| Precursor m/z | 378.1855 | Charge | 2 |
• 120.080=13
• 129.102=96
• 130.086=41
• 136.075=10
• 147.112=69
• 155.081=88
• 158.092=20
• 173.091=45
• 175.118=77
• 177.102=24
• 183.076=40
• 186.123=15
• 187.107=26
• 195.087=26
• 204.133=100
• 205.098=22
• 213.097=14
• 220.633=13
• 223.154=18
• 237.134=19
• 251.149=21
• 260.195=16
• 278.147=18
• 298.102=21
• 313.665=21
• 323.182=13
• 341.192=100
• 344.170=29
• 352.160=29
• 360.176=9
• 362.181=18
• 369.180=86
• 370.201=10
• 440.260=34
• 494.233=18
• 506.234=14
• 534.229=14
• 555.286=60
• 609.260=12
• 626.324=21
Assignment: IGSFM[+15.9949]GK - 0.35; else EAPDPAR - 0.10
More than one peptide fits the precursor and some of the fragments.
Measured neutral mass: 754.356 Da
Peaks accounted for, assuming the first: y2 at 204.133, y1-H2O at 129.102, precursor-H2O^2 at 369.180, y1 at 147.112, y1-NH3 at 130.086, y2-NH3 at 187.107, y2-H2O at 186.123, b5-H2O at 534.229, imm(F) at 120.080, b6 at 609.260

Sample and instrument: Source organism: Mus musculus. Conditions of this sample: strain: C57BL/6J; material: quadriceps muscle; extract: multiplexed kinase inhibitor bead enrichment. The digesting enzyme was trypsin. Acquisition: HCD on Q Exactive HF.